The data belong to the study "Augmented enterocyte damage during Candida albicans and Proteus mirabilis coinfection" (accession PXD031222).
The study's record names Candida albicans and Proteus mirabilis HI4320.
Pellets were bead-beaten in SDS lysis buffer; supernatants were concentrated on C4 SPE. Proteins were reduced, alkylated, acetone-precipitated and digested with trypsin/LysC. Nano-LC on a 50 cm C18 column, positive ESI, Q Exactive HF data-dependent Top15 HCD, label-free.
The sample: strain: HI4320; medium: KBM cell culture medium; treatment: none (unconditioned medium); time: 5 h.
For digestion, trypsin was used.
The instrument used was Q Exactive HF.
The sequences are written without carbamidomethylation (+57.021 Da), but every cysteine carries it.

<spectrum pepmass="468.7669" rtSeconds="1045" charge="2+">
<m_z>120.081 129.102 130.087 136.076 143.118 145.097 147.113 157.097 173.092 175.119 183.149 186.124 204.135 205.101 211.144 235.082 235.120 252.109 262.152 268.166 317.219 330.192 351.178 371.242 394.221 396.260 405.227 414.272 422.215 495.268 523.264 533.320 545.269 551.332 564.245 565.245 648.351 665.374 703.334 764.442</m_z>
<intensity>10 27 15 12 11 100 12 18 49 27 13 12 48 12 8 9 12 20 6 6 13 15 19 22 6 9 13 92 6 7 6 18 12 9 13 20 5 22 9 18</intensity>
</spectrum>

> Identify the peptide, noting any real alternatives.
1) TAVNHPLGK | confident

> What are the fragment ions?
145.097 = a2, 414.272 = y4, 173.092 = b2, 204.135 = y2, 129.102 = y1-18, 665.374 = y6, 252.109 = int(NH), 351.178 = int(VNH), 764.442 = y7, 130.087 = y1-17, 317.219 = y3, 405.227 = int(HPLG), 183.149 = int(PL-28), 235.120 = int(HP), 186.124 = y2-18, 147.113 = y1, 396.260 = y4-18, 551.332 = y5, 211.144 = int(PL), 495.268 = a5, 268.166 = int(PLG), 422.215 = int(AVNH), 523.264 = b5, 648.351 = y6-17